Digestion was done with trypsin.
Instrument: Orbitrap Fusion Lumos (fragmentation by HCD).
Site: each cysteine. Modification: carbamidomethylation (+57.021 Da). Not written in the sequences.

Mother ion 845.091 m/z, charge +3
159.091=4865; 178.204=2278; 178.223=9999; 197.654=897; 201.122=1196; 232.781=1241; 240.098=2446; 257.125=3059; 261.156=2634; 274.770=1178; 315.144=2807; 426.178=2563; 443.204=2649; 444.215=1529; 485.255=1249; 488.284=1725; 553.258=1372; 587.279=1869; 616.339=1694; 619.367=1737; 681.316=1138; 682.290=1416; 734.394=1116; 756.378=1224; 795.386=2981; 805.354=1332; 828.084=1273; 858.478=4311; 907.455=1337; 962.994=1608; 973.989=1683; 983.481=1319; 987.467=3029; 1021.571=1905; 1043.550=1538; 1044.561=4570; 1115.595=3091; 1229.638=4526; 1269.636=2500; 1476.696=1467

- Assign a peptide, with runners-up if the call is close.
  QQWQQLYDTLNAWK(gg)QNLNK (99%)

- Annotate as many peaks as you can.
  immonium W at 159.091; b2-NH3 at 240.098; b2 at 257.125; y2 at 261.156; QW internal at 315.144; b3-NH3 at 426.178; b3 at 443.204; y4 at 488.284; b4-H2O at 553.258; y5 at 616.339; b5-H2O at 681.316; b5-NH3 at 682.290; b6-NH3 at 795.386; y6 at 858.478; y7 at 1044.561; y8 at 1115.595; y9 at 1229.638

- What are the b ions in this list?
  b2 and b3.

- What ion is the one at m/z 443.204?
  The identity of the m/z 443.204 peak is b3: the first 3 residues (QQW), charge 1+.